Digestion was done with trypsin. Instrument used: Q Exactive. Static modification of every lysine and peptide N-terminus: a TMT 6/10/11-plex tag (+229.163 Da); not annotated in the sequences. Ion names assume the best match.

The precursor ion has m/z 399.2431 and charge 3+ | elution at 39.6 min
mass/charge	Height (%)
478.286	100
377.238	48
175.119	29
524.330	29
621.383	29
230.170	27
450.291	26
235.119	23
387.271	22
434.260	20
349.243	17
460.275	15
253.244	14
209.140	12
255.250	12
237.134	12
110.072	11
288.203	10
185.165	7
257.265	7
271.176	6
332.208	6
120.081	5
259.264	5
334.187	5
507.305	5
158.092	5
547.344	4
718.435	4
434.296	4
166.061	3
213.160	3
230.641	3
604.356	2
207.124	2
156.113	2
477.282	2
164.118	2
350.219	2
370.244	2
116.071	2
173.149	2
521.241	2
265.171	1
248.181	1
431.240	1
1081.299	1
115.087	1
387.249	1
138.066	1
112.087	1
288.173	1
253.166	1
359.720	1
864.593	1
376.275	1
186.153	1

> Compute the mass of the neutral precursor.
Result 1194.707 Da; calc: (m/z − 1.00728) × 3.

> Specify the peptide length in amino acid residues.
It contains 8 residues.

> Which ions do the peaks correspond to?
y1	175.119
y2	288.203
y3	387.271
y4	524.330
y5	621.383
y6	718.435
y6 2+	359.720
b1	377.238
b2	478.286
y1-NH3	158.092
y2-NH3	271.176
y3-NH3	370.244
y4-NH3	507.305
y5-NH3	604.356
b2-H2O	460.275
a1	349.243
a2	450.291
a3	547.344
int VI-CO	185.165
int PH-CO	207.124
int HV-CO	209.140
int VI	213.160
int PH	235.119
int HV	237.134
int PHV	334.187
int HVI	350.219
int PPHV	431.240
immonium H	110.072
immonium R-NH3	112.087
immonium F	120.081
intact tag	230.170

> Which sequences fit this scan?
FTPPHVIR
Posterior probability: 99%

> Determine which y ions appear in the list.
y1, y2, y3, y4, y5 and y6.